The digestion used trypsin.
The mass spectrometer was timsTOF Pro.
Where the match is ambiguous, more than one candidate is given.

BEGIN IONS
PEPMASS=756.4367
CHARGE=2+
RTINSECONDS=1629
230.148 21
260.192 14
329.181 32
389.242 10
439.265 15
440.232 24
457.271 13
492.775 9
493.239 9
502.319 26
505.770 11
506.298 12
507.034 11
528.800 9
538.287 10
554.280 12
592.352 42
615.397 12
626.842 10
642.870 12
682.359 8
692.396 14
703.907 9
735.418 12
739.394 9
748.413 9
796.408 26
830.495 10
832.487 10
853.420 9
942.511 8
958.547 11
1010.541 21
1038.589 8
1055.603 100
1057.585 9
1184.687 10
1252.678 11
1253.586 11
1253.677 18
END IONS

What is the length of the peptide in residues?
14 residues.

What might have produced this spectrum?
1. AGVTKPQTNLLELK [99%]

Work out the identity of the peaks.
230.148 is internal TK, 260.192 is y2, 329.181 is b4, 389.242 is y3, 439.265 is b5-H2O, 440.232 is b9-H2O^2, 457.271 is b5, 502.319 is y4, 592.352 is y10^2, 615.397 is y5, 626.842 is b12^2, 642.870 is y11^2, 692.396 is y12^2, 830.495 is y7, 958.547 is y8, 1010.541 is b10, 1038.589 is y9-NH3, 1055.603 is y9, 1252.678 is b12

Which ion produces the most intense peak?
The peak at m/z 1055.603 is the ion y9, which here means the last 9 residues (PQTNLLELK), charge 1+.

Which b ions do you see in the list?
b4, b5, b10 and b12.